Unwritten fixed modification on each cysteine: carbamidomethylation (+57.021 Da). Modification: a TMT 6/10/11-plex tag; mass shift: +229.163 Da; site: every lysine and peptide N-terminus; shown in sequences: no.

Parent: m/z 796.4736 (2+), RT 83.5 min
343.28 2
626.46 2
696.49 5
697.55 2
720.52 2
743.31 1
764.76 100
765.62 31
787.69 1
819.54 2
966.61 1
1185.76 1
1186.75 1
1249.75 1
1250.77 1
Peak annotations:
b1	343.28
b4	720.52
b5	819.54
b6	966.61
First choice: ITYLVM[Oxidation]PIQLR - 0.90
Modified residues: oxidation on M6
Formula: C71[13C]4H127N16[15N]O18S
Monoisotopic mass: 1590.9370 Da
Mass error: -2.7 ppm
Share of listed intensity explained: 4%
Bonds covered: 4 of 10
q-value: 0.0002
Neutral mass: 1590.933 Da
Stretches of unproven order: T2-L4, P7-R11

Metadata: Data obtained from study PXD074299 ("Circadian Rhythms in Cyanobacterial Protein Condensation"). Source species: Synechococcus elongatus PCC 7942 = FACHB-805. Conditions of this sample: strain: PCC 7942; time: dusk; extract: insoluble pellet fraction. The peptides result from digestion with trypsin. Instrument and fragmentation method: Orbitrap Fusion Lumos, CID. Expect fragment mass errors of up to 0.5 m/z.